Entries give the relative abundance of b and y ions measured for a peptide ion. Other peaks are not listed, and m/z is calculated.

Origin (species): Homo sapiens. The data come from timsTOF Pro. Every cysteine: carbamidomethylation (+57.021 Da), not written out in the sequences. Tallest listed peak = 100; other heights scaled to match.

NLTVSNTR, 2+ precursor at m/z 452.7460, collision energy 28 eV
m/z:228.134; h:24; id:b2
m/z:276.167; h:35; id:y2
m/z:329.182; h:28; id:b3
m/z:390.210; h:30; id:y3
m/z:477.242; h:30; id:y4
m/z:576.310; h:77; id:y5
m/z:677.358; h:100; id:y6
m/z:790.442; h:29; id:y7

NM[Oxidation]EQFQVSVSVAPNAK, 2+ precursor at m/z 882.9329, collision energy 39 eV
m/z:262.086; h:100; id:b2
m/z:429.246; h:46; id:y4
m/z:686.383; h:54; id:y7
m/z:794.314; h:61; id:b6
m/z:1246.679; h:59; id:y12
m/z:1503.780; h:59; id:y14

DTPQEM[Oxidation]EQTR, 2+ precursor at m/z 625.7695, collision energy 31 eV
m/z:533.268; h:100; id:y4
m/z:680.303; h:34; id:y5
m/z:809.346; h:59; id:y6
m/z:937.404; h:88; id:y7
m/z:1034.457; h:81; id:y8

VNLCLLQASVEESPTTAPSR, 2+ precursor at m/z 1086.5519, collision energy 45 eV
m/z:430.241; h:30; id:y4
m/z:600.317; h:31; id:b5
m/z:729.389; h:57; id:y7
m/z:816.421; h:100; id:y8
m/z:841.460; h:6; id:b7
m/z:912.497; h:64; id:b8
m/z:945.464; h:28; id:y9
m/z:1074.506; h:35; id:y10
m/z:1098.598; h:31; id:b10
m/z:1260.607; h:28; id:y12
m/z:1459.702; h:6; id:y14

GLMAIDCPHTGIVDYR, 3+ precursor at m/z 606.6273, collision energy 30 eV
m/z:302.153; h:54; id:b3
m/z:333.184; h:20; id:y5(2+)
m/z:338.182; h:86; id:y2
m/z:453.209; h:72; id:y3
m/z:529.275; h:85; id:y9(2+)
m/z:609.290; h:64; id:y10(2+)
m/z:665.362; h:31; id:y5
m/z:666.804; h:93; id:y11(2+)
m/z:722.383; h:17; id:y6
m/z:723.346; h:72; id:y12(2+)
m/z:758.864; h:100; id:y13(2+)
m/z:822.381; h:43; id:b15(2+)
m/z:823.431; h:47; id:y7
m/z:824.385; h:53; id:y14(2+)
m/z:858.385; h:40; id:b8
m/z:960.490; h:45; id:y8
m/z:1057.542; h:45; id:y9
m/z:1217.573; h:59; id:y10

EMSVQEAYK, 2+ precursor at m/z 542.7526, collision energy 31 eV
m/z:310.176; h:42; id:y2
m/z:381.213; h:52; id:y3
m/z:447.191; h:67; id:b4
m/z:510.256; h:51; id:y4
m/z:638.314; h:56; id:y5
m/z:737.383; h:8; id:y6
m/z:824.415; h:100; id:y7
m/z:955.455; h:51; id:y8

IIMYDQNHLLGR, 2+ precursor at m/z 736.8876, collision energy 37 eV
m/z:595.367; h:66; id:y5
m/z:764.365; h:41; id:b6
m/z:837.469; h:73; id:y7
m/z:952.496; h:89; id:y8
m/z:1128.551; h:65; id:b9
m/z:1246.600; h:100; id:y10